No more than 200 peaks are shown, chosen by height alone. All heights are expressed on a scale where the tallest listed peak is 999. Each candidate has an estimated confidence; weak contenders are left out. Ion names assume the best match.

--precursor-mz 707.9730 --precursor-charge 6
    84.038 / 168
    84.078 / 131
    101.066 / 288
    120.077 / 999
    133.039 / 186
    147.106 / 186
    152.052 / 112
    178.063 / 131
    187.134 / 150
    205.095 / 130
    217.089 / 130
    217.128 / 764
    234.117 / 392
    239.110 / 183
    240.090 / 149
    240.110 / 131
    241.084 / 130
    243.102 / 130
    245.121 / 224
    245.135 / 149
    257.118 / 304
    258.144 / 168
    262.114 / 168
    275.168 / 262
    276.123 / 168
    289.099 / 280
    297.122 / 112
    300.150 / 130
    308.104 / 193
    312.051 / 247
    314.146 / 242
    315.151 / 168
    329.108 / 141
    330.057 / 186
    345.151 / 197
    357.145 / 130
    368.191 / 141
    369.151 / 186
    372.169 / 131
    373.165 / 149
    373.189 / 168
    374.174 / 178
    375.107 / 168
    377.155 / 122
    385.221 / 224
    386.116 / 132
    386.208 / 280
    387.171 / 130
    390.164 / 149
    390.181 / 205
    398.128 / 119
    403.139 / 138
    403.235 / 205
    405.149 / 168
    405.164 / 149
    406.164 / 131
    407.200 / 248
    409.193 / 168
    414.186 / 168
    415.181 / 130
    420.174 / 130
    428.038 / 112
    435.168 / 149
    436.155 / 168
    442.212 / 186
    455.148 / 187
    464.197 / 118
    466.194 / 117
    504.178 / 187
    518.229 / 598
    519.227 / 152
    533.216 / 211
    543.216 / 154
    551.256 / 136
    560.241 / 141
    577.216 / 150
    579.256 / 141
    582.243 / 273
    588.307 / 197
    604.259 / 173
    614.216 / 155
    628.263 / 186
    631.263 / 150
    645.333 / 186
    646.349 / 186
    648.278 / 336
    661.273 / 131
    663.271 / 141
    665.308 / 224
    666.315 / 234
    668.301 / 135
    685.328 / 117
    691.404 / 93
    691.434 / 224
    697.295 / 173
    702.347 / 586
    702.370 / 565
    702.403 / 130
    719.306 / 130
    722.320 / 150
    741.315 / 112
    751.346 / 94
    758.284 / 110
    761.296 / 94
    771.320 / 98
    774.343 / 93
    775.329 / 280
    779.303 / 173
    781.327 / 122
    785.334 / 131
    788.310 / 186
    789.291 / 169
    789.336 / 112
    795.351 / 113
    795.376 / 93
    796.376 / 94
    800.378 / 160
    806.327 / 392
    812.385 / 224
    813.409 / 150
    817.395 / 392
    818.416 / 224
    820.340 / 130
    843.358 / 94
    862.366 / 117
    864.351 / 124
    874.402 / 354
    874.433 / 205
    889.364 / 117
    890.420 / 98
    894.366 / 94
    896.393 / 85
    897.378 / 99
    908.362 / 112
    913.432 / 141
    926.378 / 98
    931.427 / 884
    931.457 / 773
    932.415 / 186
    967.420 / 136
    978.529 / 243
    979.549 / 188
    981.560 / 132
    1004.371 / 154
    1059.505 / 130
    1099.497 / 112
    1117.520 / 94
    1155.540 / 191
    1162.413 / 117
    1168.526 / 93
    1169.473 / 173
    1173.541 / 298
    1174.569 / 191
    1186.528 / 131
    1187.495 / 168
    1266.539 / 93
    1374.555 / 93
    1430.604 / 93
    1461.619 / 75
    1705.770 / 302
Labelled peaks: 275.168 = y_2+ +QK, 403.235 = y_3+ +Q, 588.307 = y_5+ +GQ, 645.333 = y_6+ +G, 702.347 = y_7+ +G, 817.395 = y_8+ +N(+0.98), 409.193 = y_8++, 874.402 = y_9+ +G, 931.427 = y_10+ +G, 1173.541 = y_13+ +GGQ, 1461.619 = y_15+ +C(+57.02)Q, 1705.770 = y_17+ +PF, 262.114 = b_2+ +NF, 390.181 = b_3+ +Q, 518.229 = b_4+ +Q, 665.308 = b_5+ +F, 812.385 = b_6+ +F, 1430.604 = b_12+, 258.144 = y_2-NH3+, 385.221 = y_3-H2O+, 386.208 = y_3-NH3+, 685.328 = y_7-NH3+, 1099.497 = y_12-NH3+, 372.169 = b_3-H2O+, 648.278 = b_5-NH3+, 795.351 = b_6-NH3+, 1169.473 = b_10-NH3+, 314.146 = internal-GQQ, 373.189 = internal-PFQ, 403.139 = internal-C(+57.02)QGG, 533.216 = internal-PFC(+57.02)Q
First choice: NFQQFFGDDSPFC(+57.02)QEGSPFQSSPFC(+57.02)QGGQGGN(+0.98)GGGQQQK
P(correct): 90%
PTMs: carbamidomethylation on C13, carbamidomethylation on C25 and deamidation on N32
Calculated monoisotopic mass: 4241.7504 Da
Mass error: +10.3 ppm
Matched intensity: 26%
Protein match: Periplasmic serine endoprotease DegP (degP, P0C0V1)
Position in protein: 71-109
Observed mass: 4241.794 Da

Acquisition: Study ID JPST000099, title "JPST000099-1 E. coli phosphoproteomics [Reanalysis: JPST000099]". The origin of the sample is Escherichia coli. Sample details: extract: phosphopeptide enrichment. Proteins were proteolysed with trypsin. The instrument used was TripleTOF 5600.